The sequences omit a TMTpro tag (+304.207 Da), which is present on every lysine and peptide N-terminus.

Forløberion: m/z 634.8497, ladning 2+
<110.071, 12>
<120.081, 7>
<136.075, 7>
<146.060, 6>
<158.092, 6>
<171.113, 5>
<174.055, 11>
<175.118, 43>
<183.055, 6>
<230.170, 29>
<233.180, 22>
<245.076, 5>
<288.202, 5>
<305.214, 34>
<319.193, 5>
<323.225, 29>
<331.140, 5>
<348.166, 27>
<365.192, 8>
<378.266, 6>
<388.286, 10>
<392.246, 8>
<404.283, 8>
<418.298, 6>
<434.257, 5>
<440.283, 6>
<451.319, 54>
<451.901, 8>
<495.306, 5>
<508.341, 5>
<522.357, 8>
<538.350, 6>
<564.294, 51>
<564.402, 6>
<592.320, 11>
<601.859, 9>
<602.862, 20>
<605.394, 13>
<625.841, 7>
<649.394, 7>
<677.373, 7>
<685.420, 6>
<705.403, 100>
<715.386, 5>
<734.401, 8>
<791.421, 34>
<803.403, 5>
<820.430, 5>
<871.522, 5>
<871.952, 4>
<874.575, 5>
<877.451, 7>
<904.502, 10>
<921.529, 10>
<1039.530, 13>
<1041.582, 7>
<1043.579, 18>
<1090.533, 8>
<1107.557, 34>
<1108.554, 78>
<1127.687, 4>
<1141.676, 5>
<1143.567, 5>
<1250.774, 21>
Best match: SGDIGGLW(kyn)R
Probability: 0.90
Modified residues: oxidation to kynurenine on W8 | Monoisotopic mass: 1267.6845 Da | Precursor error: +0.2 ppm | Share of listed intensity explained: 40% | Protein's organism: Mus musculus | Order not fixed by the main ion series: none
Annotation: 705.403 -> y6, 564.294 -> b3, 175.118 -> y1, 305.214 -> tag ion, 791.421 -> b6, 348.166 -> y2-NH3, 592.320 -> y5, 904.502 -> b7, 392.246 -> b1, 734.401 -> b5, 365.192 -> y2, 677.373 -> b4, 877.451 -> y8, 625.841 -> parent-H2O 2+, 158.092 -> y1-NH3, 803.403 -> y7-NH3, 820.430 -> y7

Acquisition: In terms of species, the sample is from Mus musculus. The sample: strain: C57BL/6J; genotype: wild type; mixed in run: ages 6, 15, 24 and 30 months. Digestion: trypsin. Data were collected on Orbitrap Fusion Lumos.